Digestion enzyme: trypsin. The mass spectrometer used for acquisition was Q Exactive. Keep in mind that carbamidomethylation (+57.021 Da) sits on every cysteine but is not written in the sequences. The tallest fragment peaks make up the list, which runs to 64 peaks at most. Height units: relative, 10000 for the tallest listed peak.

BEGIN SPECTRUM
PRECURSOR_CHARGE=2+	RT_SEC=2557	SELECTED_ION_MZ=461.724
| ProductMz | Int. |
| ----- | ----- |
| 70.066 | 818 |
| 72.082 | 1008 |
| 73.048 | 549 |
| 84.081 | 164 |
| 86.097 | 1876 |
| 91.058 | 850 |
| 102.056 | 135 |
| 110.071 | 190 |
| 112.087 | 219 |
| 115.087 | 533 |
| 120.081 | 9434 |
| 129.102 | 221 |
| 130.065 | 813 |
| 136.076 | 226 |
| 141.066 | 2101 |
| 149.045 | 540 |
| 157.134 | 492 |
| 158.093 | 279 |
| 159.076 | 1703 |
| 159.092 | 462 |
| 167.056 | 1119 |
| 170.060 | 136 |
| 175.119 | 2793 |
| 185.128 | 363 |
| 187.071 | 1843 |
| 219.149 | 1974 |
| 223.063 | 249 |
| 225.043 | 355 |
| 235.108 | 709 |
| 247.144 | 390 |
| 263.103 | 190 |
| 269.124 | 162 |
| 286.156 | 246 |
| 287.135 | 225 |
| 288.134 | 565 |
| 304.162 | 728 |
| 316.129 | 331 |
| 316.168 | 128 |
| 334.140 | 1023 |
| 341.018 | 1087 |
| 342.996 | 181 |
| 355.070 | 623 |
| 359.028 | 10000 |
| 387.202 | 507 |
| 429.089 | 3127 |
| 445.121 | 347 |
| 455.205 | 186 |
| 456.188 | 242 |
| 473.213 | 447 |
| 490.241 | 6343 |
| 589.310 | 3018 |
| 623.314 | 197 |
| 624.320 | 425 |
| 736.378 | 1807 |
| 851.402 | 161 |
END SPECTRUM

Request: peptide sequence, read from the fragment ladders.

A precursor at m/z 461.724 with charge 2+ means a neutral mass of 921.433 Da.

Reading from the C-terminal end, the y series starts at water plus a proton (19.018):
y1 175.119: +156.101 = R
y2 304.162: +129.043 = E
y3 490.241: +186.079 = W
y4 589.310: +99.069 = V
y5 736.378: +147.068 = F
y6 851.402: +115.024 = D
From the end of the y ladder to the whole peptide (MH+): 71.04 = A

We read the b series from the N-terminus, starting from a proton (1.007):
b 187.071: +186.064 = a gap that could be W, or A + D, or E + G
b 334.140: +147.069 = F

Record: peptide ADFVWER, matched; mass 921.434 Da, calculated.

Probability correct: 0.99
Peak assignments: 72.082 V immonium | 102.056 E immonium | 112.087 R-NH3 immonium | 120.081 F immonium | 158.093 y(1)-NH3 | 159.076 a(2) | 159.092 W immonium | 175.119 y(1) | 187.071 b(2) | 219.149 internal FV-CO | 235.108 internal DF-CO | 247.144 internal FV | 263.103 internal DF | 286.156 internal VW | 287.135 y(2)-NH3 | 304.162 y(2) | 316.129 b(3)-H2O | 334.140 b(3) | 473.213 y(3)-NH3 | 490.241 y(3) | 589.310 y(4) | 736.378 y(5) | 851.402 y(6)